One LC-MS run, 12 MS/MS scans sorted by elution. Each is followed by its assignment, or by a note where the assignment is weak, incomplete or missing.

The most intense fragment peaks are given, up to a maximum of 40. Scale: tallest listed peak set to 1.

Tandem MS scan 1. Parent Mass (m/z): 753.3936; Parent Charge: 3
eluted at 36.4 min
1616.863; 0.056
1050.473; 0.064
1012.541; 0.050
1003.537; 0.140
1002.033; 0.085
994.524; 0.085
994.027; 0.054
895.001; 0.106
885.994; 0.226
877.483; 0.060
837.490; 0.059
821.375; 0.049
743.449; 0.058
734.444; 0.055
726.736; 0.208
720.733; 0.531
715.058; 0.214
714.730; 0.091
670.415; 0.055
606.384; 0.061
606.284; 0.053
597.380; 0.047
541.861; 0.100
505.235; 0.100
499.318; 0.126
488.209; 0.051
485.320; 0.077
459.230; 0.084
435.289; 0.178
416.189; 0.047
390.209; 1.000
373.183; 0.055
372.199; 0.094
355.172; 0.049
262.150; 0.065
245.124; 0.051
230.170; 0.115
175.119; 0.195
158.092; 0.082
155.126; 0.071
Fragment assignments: 175.119 is y1; 262.150 is y2; 390.209 is y3; 505.235 is y4; 606.284 is y5; 743.449 is b9(2+); 158.092 is y1-17; 245.124 is y2-17; 372.199 is y3-18; 373.183 is y3-17; 488.209 is y4-17; 435.289 is b4-18(2+); 499.318 is b5-18(2+); 606.384 is b7-18(2+); 670.415 is b8-18(2+); 734.444 is b9-18(2+); 885.994 is b12-98(2+); 720.733 is prec-98(3+); 230.170 is whole tag
Assignment: (+229.16)-RK(+229.16)GSQITQQS(+79.97)TN(+0.98)QSR - 70%; alternatively anything else - 30%
Precursor neutral mass: 2257.159 Da

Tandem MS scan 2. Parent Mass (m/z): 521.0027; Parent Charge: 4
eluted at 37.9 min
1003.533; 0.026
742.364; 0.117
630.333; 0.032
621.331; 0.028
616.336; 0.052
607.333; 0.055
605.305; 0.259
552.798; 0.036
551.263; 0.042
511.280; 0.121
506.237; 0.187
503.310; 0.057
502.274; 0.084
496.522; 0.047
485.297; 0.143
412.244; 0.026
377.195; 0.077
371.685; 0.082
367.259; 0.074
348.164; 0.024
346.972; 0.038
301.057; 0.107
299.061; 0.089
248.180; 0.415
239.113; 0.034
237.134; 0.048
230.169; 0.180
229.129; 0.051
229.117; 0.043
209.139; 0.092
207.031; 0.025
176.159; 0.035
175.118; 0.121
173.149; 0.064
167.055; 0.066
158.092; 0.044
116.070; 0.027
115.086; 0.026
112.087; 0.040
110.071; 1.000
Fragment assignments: 175.118 is y1; 377.195 is y3; 506.237 is y4; 605.305 is y5; 742.364 is y6; 371.685 is y6(2+); 158.092 is y1-17; 229.129 is y2-17; 209.139 is internal-HV-28; 229.117 is internal-VE; 237.134 is internal-HV; 110.071 is immonium H; 112.087 is immonium R-17; 230.169 is whole tag
Assignment: (+229.16)-ARSTSATDT(+79.97)HHVEMAR selected as M+2 - 20%; alternatively (+229.16)-ARSTS(+79.97)ATDTHHVEMAR selected as M+2 - 20%; alternatively (+229.16)-ARSTSAT(+79.97)DTHHVEMAR selected as M+2 - 15%; alternatively (+229.16)-ARS(+79.97)TSATDTHHVEMAR selected as M+2 - 15%; alternatively anything else - 30%
Precursor neutral mass: 2079.982 Da (M+2 peak)

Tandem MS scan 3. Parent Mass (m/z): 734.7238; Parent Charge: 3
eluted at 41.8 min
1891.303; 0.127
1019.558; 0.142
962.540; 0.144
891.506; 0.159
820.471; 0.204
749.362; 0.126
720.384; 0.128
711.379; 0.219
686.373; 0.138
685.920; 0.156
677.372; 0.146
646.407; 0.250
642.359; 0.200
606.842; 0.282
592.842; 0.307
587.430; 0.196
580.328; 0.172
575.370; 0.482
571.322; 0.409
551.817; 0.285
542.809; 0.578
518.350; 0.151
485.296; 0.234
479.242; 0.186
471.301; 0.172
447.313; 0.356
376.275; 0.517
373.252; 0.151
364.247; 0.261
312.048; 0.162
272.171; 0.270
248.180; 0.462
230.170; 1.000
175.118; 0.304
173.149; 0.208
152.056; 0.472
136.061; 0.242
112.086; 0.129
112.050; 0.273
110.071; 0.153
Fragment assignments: 376.275 is y1; 447.313 is y2; 518.350 is y3; 575.370 is y4; 646.407 is y5; 820.471 is y7; 891.506 is y8; 962.540 is y9; 1019.558 is y10; 587.430 is b1; 364.247 is b3-98(2+); 485.296 is b6-98(2+); 542.809 is b7-98(2+); 571.322 is b8-98(2+); 606.842 is b9-98(2+); 642.359 is b10-98(2+); 230.170 is whole tag
Assignment: (+229.16)-K(+229.16)AS(+79.97)GGQDGAASSAGAAK(+229.16) selected as M+1 - 99%
Intensity explained: 53%
Bond coverage: 10 of 16
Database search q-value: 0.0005
Protein: Nucleolar pre-ribosomal-associated protein 1 (URB1, O60287)
Precursor neutral mass: 2201.150 Da (M+1 peak)

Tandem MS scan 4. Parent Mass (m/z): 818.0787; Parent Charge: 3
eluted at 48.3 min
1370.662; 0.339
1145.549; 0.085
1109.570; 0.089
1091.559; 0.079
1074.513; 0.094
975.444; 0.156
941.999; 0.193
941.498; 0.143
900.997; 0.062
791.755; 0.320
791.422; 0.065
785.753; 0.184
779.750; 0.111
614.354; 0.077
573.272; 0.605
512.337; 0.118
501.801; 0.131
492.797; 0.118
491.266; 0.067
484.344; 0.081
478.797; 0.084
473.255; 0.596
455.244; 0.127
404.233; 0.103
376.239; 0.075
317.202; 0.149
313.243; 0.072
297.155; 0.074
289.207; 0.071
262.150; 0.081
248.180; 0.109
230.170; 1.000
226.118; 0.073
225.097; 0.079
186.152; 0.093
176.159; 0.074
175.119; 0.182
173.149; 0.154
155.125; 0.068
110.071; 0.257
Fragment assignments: 175.119 is y1; 262.150 is y2; 573.272 is y5; 317.202 is b1; 404.233 is b2; 491.266 is b3; 501.801 is b6(2+); 614.354 is b8(2+); 473.255 is b3-18; 492.797 is b6-18(2+); 289.207 is a1; 376.239 is a2; 297.155 is internal-PQA; 512.337 is internal-PGK(+229.16); 110.071 is immonium H; 230.170 is whole tag
Assignment: (+229.16)-SSSPGK(+229.16)PQAVS(+79.97)SLN(+0.98)SSHSR - 85%; alternatively anything else - 15%
Intensity explained: 56%
Bond coverage: 8 of 18
Protein: AF4/FMR2 family member 4 (AFF4, Q9UHB7)
Precursor neutral mass: 2451.214 Da

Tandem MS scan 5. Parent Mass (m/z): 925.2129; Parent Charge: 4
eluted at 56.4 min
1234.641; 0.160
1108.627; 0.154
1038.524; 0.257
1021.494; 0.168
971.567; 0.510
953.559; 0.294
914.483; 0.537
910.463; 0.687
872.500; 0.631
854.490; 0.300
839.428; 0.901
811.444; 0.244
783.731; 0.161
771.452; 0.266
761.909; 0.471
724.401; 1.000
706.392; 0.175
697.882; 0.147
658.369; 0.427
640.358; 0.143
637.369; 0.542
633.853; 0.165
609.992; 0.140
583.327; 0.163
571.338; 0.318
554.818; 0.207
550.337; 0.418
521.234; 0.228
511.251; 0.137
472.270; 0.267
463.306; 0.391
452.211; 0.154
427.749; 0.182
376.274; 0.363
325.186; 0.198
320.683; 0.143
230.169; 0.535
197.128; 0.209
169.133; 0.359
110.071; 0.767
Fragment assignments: 376.274 is y1; 463.306 is y2; 550.337 is y3; 637.369 is y4; 724.401 is y5; 839.428 is y6; 910.463 is y7; 1038.524 is y8; 1234.641 is y10; 472.270 is b3; 571.338 is b4; 658.369 is b5; 771.452 is b6; 872.500 is b7; 971.567 is b8; 1108.627 is b9; 554.818 is b9(2+); 583.327 is b10(2+); 633.853 is b11(2+); 697.882 is b12(2+); 761.909 is b13(2+); 811.444 is b14(2+); 706.392 is y5-18; 1021.494 is y8-17; 511.251 is y8-17(2+); 640.358 is b5-18; 854.490 is b7-18; 953.559 is b8-18; 914.483 is b16-18(2+); 169.133 is internal-PV-28; 197.128 is internal-PV; 325.186 is internal-PVQ; 452.211 is internal-PPEQ; 110.071 is immonium H; 230.169 is whole tag
Assignment: (+229.16)-GGQVSLTVHGTQQVHSPPEQS(+79.97)PVQAN(+0.98)SSSSK(+229.16) - 90%
Intensity explained: 94%
Bond coverage: 21 of 30
Protein: MHC class II regulatory factor RFX1 (RFX1, P22670)
Precursor neutral mass: 3696.822 Da

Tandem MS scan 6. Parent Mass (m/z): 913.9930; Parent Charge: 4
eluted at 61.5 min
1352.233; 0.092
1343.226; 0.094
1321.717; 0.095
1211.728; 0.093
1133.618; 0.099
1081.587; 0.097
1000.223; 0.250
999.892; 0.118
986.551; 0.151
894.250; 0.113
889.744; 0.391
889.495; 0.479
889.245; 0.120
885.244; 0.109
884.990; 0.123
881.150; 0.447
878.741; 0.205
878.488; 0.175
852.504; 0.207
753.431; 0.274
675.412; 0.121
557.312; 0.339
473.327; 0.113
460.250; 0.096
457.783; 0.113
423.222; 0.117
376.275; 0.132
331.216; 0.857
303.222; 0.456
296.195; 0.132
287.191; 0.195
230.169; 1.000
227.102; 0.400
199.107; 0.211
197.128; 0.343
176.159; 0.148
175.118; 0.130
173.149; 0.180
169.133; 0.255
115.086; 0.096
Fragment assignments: 175.118 is y1; 460.250 is y4; 457.783 is y6(2+); 331.216 is b1; 557.312 is b3; 753.431 is b5; 852.504 is b6; 675.412 is y10-98(2+); 303.222 is a1; 889.245 is prec-98(4+); 296.195 is internal-PVV; 423.222 is internal-PEPV; 230.169 is whole tag; 889.495 is prec-98(4+) M+1; 889.744 is prec-98(4+) M+2
Assignment: (+229.16)-TPEPVVPTAPELRPSTSTDRPVT(+79.97)PK(+229.16)PTSR selected as M+1 - 30%; alternatively (+229.16)-TPEPVVPT(+79.97)APELRPSTSTDRPVTPK(+229.16)PTSR selected as M+1 - 15%; alternatively (+229.16)-TPEPVVPTAPELRPS(+79.97)TSTDRPVTPK(+229.16)PTSR selected as M+1 - 15%; alternatively (+229.16)-TPEPVVPTAPELRPSTS(+79.97)TDRPVTPK(+229.16)PTSR selected as M+1 - 10%; alternatively anything else - 30%
Precursor neutral mass: 3651.943 Da (M+1 peak)

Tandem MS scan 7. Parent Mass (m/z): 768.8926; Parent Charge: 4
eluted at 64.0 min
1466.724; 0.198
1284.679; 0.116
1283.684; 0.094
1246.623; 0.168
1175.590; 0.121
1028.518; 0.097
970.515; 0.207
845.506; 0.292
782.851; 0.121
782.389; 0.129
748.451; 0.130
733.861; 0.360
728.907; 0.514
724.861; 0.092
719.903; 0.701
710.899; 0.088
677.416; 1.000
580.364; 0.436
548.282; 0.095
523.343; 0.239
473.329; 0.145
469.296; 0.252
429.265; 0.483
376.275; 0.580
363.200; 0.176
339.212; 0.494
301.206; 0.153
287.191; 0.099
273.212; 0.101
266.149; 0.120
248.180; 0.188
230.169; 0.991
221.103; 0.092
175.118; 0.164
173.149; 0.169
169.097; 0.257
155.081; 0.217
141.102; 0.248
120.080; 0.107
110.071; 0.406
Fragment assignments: 376.275 is y1; 523.343 is y2; 580.364 is y3; 677.416 is y4; 339.212 is y4(2+); 748.451 is y5; 845.506 is y6; 301.206 is b1; 429.265 is b2; 1028.518 is b8; 1175.590 is b9; 1246.623 is b10; 782.851 is b12(2+); 1466.724 is b12-98; 733.861 is b12-98(2+); 782.389 is b13-98(2+); 273.212 is a1; 141.102 is internal-PA-28; 155.081 is internal-PG; 169.097 is internal-PA; 266.149 is internal-PPA; 363.200 is internal-PPPA; 110.071 is immonium H; 120.080 is immonium F; 230.169 is whole tag
Assignment: (+229.16)-AQPQDSATFAHT(+79.97)PPPAQATPAPGFK(+229.16) selected as M+1 - 95%
Intensity explained: 72%
Bond coverage: 12 of 24
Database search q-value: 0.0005
Protein: Histone-lysine N-methyltransferase SETD1B (SETD1B, Q9UPS6)
Precursor neutral mass: 3071.541 Da (M+1 peak)

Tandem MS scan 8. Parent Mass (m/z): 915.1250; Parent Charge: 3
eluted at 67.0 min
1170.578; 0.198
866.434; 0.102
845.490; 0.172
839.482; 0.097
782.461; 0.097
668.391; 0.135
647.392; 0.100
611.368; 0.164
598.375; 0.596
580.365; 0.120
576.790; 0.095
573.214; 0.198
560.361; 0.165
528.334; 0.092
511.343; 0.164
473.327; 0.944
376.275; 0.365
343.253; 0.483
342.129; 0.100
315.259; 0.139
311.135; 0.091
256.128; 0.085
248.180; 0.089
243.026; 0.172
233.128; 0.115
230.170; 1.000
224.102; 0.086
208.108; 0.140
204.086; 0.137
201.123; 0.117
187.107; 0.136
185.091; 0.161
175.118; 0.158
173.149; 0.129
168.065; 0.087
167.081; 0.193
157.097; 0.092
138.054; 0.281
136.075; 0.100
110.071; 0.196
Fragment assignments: 376.275 is y1; 473.327 is y2; 560.361 is y3; 647.392 is y4; 845.490 is y6; 343.253 is b1; 511.343 is b3; 598.375 is b4; 782.461 is b6; 839.482 is b7; 1170.578 is b10; 580.365 is b4-18; 315.259 is a1; 157.097 is internal-SP-28; 167.081 is internal-SP-18; 185.091 is internal-SP; 187.107 is internal-SV; 201.123 is internal-LS; 256.128 is internal-PAS; 573.214 is internal-PSGSED; 230.170 is whole tag
Assignment: (+229.16)-LPASPSGSEDLSSVSSS(+79.97)PTSSPK(+229.16) selected as M+1 - 45%; alternatively (+229.16)-LPASPSGSEDLSSVS(+79.97)SSPTSSPK(+229.16) selected as M+1 - 15%; alternatively (+229.16)-LPASPSGSEDLSSVSS(+79.97)SPTSSPK(+229.16) selected as M+1 - 15%; alternatively (+229.16)-LPASPSGSEDLSS(+79.97)VSSSPTSSPK(+229.16) selected as M+1 - 10%; alternatively anything else - 15%
Protein: KAT8 regulatory NSL complex subunit 3 (KANSL3, Q9P2N6)
Precursor neutral mass: 2742.353 Da (M+1 peak)

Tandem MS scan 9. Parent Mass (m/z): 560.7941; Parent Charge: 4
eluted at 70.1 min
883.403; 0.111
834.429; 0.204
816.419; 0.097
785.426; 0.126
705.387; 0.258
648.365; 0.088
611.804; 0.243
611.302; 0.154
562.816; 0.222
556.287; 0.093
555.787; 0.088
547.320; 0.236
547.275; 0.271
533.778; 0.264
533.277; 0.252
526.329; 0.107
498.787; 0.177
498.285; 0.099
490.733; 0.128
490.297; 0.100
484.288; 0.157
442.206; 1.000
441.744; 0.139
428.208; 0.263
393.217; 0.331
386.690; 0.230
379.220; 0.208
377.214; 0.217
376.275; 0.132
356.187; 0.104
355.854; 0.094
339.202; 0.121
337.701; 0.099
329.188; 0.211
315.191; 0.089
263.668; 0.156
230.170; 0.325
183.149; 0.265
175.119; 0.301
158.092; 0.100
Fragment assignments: 175.119 is y1; 377.214 is y3; 490.297 is y4; 547.320 is y5; 648.365 is y6; 705.387 is y7; 834.429 is y8; 883.403 is b5; 442.206 is b5(2+); 490.733 is b6(2+); 547.275 is b7(2+); 611.302 is b8(2+); 158.092 is y1-17; 816.419 is y8-18; 526.329 is b3-98; 263.668 is b3-98(2+); 329.188 is b4-98(2+); 785.426 is b5-98; 393.217 is b5-98(2+); 441.744 is b6-98(2+); 498.285 is b7-98(2+); 556.287 is prec-17(4+); 339.202 is internal-QPI; 230.170 is whole tag; 498.787 is b7-98(2+) M+1; 611.804 is b8(2+) M+1
Assignment: (+229.16)-RAS(+79.97)MQPIQIAEGTGITTR selected as M+1 - 99%
Intensity explained: 69%
Bond coverage: 11 of 17
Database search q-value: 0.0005
Protein: Nuclear mitotic apparatus protein 1 (NUMA1, Q14980)
Precursor neutral mass: 2239.147 Da (M+1 peak)

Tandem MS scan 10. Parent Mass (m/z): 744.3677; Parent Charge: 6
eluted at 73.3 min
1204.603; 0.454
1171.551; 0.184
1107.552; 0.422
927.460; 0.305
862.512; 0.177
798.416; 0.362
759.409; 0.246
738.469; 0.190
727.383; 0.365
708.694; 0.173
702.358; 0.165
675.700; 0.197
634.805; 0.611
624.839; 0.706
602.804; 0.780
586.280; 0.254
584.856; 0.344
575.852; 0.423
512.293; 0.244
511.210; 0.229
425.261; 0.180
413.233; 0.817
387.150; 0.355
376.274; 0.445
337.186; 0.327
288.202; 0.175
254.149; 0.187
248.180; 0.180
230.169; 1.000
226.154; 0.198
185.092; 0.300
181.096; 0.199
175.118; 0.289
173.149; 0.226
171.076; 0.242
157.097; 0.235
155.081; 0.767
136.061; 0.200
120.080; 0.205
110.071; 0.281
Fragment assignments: 175.118 is y1; 288.202 is y2; 425.261 is y3; 512.293 is y4; 727.383 is y6; 798.416 is y7; 927.460 is y8; 1171.551 is y10; 586.280 is y10(2+); 634.805 is y11(2+); 511.210 is b2; 1107.552 is y10-64; 1204.603 is y11-64; 602.804 is y11-64(2+); 413.233 is b2-98; 624.839 is b7-98(2+); 254.149 is internal-PGV; 387.150 is internal-PSSD; 110.071 is immonium H; 230.169 is whole tag
Assignment: (+229.16)-NS(+79.97)PVTK(+229.16)T(+79.97)PPRDLPTIPGVTSPSSDEPPM(+15.99)EASQSHLR selected as M+1 - 30%; alternatively (+229.16)-NS(+79.97)PVTK(+229.16)TPPRDLPTIPGVTS(+79.97)PSSDEPPM(+15.99)EASQSHLR selected as M+1 - 20%; alternatively (+229.16)-NS(+79.97)PVTK(+229.16)TPPRDLPTIPGVTSPSS(+79.97)DEPPM(+15.99)EASQSHLR selected as M+1 - 10%; alternatively (+229.16)-NS(+79.97)PVTK(+229.16)TPPRDLPTIPGVTSPS(+79.97)SDEPPM(+15.99)EASQSHLR selected as M+1 - 10%; alternatively anything else - 30%
Precursor neutral mass: 4460.163 Da (M+1 peak)

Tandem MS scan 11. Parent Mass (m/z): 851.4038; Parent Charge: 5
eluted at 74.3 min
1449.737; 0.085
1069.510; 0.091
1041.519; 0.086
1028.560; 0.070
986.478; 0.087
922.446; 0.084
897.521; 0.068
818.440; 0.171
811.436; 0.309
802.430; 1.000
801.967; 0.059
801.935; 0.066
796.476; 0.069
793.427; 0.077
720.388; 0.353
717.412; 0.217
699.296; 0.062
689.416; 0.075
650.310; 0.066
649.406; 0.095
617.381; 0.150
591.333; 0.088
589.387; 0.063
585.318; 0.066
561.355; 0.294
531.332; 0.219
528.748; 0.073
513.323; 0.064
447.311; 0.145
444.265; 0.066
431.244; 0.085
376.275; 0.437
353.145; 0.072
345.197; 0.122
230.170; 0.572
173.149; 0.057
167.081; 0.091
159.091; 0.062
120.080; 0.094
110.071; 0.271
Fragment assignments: 376.275 is y1; 447.311 is y2; 561.355 is y3; 531.332 is b3; 717.412 is b4; 513.323 is b3-18; 689.416 is a4; 110.071 is immonium H; 159.091 is immonium W; 230.170 is whole tag
Assignment: (+229.16)-SLTWPPS(+79.97)GSPSHAGTTPPEN(+0.98)GLSEHPC(+57.02)ETEQINAK(+229.16) - 20%; alternatively (+229.16)-SLTWPPSGS(+79.97)PSHAGTTPPENGLSEHPC(+57.02)ETEQINAK(+229.16) selected as M+1 - 20%; alternatively (+229.16)-SLTWPPS(+79.97)GSPSHAGTTPPENGLSEHPC(+57.02)ETEQINAK(+229.16) selected as M+1 - 5%; alternatively anything else - 55%
Precursor neutral mass: 4251.983 Da

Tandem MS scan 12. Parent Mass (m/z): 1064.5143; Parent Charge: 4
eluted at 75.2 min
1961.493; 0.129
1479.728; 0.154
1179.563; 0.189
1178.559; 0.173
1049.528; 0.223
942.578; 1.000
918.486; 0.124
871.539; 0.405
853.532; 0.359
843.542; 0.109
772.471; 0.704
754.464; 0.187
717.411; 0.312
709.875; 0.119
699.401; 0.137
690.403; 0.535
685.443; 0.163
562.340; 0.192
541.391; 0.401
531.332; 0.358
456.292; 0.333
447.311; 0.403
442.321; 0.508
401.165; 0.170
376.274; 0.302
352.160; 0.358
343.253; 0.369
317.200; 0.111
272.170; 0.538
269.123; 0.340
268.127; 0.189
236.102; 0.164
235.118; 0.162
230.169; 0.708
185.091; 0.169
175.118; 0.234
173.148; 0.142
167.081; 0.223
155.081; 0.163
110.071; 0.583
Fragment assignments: 175.118 is y1; 272.170 is y2; 456.292 is y4; 690.403 is y6; 918.486 is y8; 1049.528 is y9; 1178.559 is y10; 1479.728 is y13; 343.253 is b1; 442.321 is b2; 541.391 is b3; 685.443 is b5; 772.471 is b6; 871.539 is b7; 942.578 is b8; 754.464 is b6-18; 853.532 is b7-18; 843.542 is a7; 155.081 is internal-PG; 167.081 is internal-PS-18; 185.091 is internal-PS; 235.118 is internal-PH; 269.123 is internal-PGN; 401.165 is internal-PTSD; 110.071 is immonium H; 230.169 is whole tag; 1179.563 is y10 M+1
Assignment: (+229.16)-IVVGSSVAPGNTAPS(+79.97)PSSPTSPTSDATTSLEMNNPHAIPR selected as M+1 - 20%; alternatively (+229.16)-IVVGSSVAPGNTAPSPSS(+79.97)PTSPTSDATTSLEMNNPHAIPR selected as M+1 - 20%; alternatively (+229.16)-IVVGSSVAPGNTAPSPSSPTS(+79.97)PTSDATTSLEMNNPHAIPR selected as M+1 - 15%; alternatively (+229.16)-IVVGSSVAPGNTAPSPSSPTSPTS(+79.97)DATTSLEMNNPHAIPR selected as M+1 - 5%; alternatively anything else - 40%
Precursor neutral mass: 4254.028 Da (M+1 peak)

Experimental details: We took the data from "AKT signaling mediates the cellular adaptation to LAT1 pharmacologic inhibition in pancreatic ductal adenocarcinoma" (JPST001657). Source organism: Homo sapiens. Digestion protease: trypsin. MS used: Q Exactive.